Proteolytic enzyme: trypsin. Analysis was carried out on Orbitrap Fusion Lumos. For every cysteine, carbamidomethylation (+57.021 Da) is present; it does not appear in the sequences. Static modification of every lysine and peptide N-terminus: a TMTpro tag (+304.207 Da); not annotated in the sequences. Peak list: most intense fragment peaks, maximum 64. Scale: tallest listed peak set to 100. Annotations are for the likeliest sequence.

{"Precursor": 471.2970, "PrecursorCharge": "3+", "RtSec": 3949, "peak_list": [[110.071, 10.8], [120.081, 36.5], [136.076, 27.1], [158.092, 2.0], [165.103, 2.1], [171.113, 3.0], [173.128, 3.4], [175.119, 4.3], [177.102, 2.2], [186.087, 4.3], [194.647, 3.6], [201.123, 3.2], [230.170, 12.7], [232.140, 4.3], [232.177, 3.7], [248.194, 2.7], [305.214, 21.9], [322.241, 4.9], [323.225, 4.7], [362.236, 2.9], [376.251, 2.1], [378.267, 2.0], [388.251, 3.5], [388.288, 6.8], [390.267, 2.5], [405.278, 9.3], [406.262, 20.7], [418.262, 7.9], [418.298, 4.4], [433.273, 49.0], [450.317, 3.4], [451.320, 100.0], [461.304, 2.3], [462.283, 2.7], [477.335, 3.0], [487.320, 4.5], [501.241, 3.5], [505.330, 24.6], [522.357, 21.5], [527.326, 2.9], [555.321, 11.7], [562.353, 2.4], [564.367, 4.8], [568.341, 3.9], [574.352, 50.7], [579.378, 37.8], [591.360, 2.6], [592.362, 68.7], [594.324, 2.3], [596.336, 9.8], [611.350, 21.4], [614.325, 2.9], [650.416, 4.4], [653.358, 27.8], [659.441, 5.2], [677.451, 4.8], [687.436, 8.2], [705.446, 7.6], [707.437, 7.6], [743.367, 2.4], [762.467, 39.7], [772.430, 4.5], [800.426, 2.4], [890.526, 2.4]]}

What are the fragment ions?
171.113 (LG internal), 173.128 (SL-CO internal), 186.087 (GAG internal), 201.123 (SL internal), 305.214 (intact tag), 378.267 (a1), 406.262 (b1), 451.320 (y1), 477.335 (a2), 487.320 (b2-H2O), 505.330 (b2), 522.357 (y2), 562.353 (y3-NH3), 564.367 (a3), 574.352 (b3-H2O), 579.378 (y3), 592.362 (b3), 650.416 (y4), 677.451 (a4), 687.436 (b4-H2O), 705.446 (b4), 707.437 (y5), 762.467 (b5), 890.526 (b7)

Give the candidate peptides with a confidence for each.
* TVSLGAGAK (99%)

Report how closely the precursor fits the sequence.
Error 0.0 ppm vs. calculated m/z 471.2970.

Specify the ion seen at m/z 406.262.
At m/z 406.262 the ion is b1, which denotes the first residue (T), charge 1+.